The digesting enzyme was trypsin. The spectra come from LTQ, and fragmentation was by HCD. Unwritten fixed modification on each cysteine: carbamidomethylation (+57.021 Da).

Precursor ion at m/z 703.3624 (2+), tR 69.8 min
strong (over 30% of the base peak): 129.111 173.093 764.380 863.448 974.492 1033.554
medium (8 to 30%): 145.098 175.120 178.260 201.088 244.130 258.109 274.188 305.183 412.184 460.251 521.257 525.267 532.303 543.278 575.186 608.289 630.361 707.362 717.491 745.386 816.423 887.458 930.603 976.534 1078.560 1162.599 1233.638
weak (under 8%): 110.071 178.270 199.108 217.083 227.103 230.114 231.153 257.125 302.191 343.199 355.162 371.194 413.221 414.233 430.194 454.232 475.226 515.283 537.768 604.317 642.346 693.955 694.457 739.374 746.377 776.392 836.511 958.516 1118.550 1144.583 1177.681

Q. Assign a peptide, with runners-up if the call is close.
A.
- TAAEGLVGVSSEGTK 99%

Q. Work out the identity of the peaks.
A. 305.183 y3, 521.257 y5, 608.289 y6, 707.362 y7, 764.380 y8, 863.448 y9, 976.534 y10, 1033.554 y11, 1162.599 y12, 1233.638 y13, 173.093 b2, 244.130 b3, 430.194 b5, 543.278 b6, 642.346 b7, 958.516 y10-H2O, 1144.583 y12-H2O, 355.162 b4-H2O, 412.184 b5-H2O, 525.267 b6-H2O, 145.098 a2, 515.283 a6, 201.088 internal AE, 217.083 internal SE, 258.109 internal AEG, 343.199 internal VGVS, 371.194 internal AEGL